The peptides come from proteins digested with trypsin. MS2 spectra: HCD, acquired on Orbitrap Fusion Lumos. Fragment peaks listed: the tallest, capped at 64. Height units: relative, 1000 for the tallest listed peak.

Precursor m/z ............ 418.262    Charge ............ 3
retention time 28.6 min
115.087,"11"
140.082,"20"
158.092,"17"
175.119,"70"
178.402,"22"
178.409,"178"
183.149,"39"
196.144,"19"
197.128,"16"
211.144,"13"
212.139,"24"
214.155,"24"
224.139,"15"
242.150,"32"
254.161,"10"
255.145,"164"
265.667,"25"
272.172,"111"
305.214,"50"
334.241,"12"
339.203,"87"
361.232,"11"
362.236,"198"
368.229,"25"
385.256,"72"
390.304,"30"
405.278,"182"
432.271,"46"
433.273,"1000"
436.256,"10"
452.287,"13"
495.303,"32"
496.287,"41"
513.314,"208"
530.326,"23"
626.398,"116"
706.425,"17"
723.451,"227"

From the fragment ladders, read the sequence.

Given a precursor m/z of 418.262 and a charge of 3+, the neutral mass equals 1251.764 Da.

y ladder, starting at 19.018 for water plus a proton, read from the C-terminus:
y1 175.119: +156.101 = R
y2 272.172: +97.053 = P
y3 385.256: +113.084 = L/I
y4 513.314: +128.058 = Q
y5 626.398: +113.084 = L/I
y6 723.451: +97.053 = P
Step from the last y ion to MH+: 529.32 = possibly P + Q, after taking off the terminal +304.21 (order not shown)

For the b series, read from the N-terminus and start from a proton (1.007):
b1 362.236: +361.229 = G with the terminal +304.21
b2 433.273: +71.037 = A
b3 530.326: +97.053 = P

Matched to [+304.2071]-GAPPLQLPR, 1251.762 Da calc. Note that the steps do not separate L from I.

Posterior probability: 99%
Annotation:
433.273  b2
723.451  y6
513.314  y4
362.236  b1
405.278  a2
255.145  y2-NH3
626.398  y5
272.172  y2
339.203  int(PLQ)
385.256  y3
175.119  y1
305.214  cleaved tag
496.287  y4-NH3
183.149  int(PL-CO)
495.303  y4-H2O
242.150  int(LQ)
368.229  y3-NH3
214.155  int(LQ-CO)
530.326  b3
158.092  y1-NH3
706.425  y6-NH3
211.144  int(PL)
452.287  int(PLQL)
334.241  a1
254.161  y2-H2O
436.256  int(PPLQ)